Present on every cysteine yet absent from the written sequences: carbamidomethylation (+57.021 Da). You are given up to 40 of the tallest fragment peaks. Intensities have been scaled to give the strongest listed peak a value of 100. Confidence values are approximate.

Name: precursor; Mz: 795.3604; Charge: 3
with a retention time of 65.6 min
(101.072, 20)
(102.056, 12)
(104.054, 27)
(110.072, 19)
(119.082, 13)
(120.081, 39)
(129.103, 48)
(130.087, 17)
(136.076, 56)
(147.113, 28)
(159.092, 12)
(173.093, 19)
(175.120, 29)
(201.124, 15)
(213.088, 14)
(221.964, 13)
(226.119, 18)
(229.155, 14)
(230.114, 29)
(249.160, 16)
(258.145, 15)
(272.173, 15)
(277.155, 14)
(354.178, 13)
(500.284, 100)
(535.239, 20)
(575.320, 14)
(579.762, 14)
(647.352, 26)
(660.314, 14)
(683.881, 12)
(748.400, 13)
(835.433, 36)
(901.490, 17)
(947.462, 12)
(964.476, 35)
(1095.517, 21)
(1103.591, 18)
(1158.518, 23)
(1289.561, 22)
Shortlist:
#1 TQAGGAHSFETAMMESTFPQQK	fairly confident, 90%
Mods: none; Chemical formula: C101H154N28O35S2; Theoretical neutral mass: 2383.0573 Da; Bonds covered: 9 of 21; Protein match: Ventricular zone-expressed PH domain-containing protein homolog 1 (VEPH1, Q14D04); Position in protein: 649-670; Organism: Homo sapiens; Neutral mass: 2383.059 Da; Order taken from the database: T1-Q2, A3-A12, P19-Q21
Explained peaks:
(101.072, 20) <imm Q>
(102.056, 12) <imm E>
(104.054, 27) <imm M>
(110.072, 19) <imm H>
(119.082, 13) <?>
(120.081, 39) <imm F>
(129.103, 48) <y1-H2O+>
(130.087, 17) <y1-NH3+>
(136.076, 56) <?>
(147.113, 28) <y1+>
(159.092, 12) <?>
(173.093, 19) <int. TA>
(175.120, 29) <?>
(201.124, 15) <?>
(213.088, 14) <b2-NH3+>
(221.964, 13) <?>
(226.119, 18) <int. PQ>
(229.155, 14) <?>
(230.114, 29) <b2+>
(249.160, 16) <?>
(258.145, 15) <y2-NH3+>
(272.173, 15) <?>
(277.155, 14) <?>
(354.178, 13) <int. PQQ>
(500.284, 100) <y4+>
(535.239, 20) <b11-H2O++>
(575.320, 14) <?>
(579.762, 14) <b12++>
(647.352, 26) <y5+>
(660.314, 14) <?>
(683.881, 12) <?>
(748.400, 13) <y6+>
(835.433, 36) <y7+>
(901.490, 17) <?>
(947.462, 12) <?>
(964.476, 35) <y8+>
(1095.517, 21) <y9+>
(1103.591, 18) <?>
(1158.518, 23) <b12+>
(1289.561, 22) <b13+>

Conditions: The specimen is from Homo sapiens. For digestion, trypsin was used. Fragmentation type: HCD.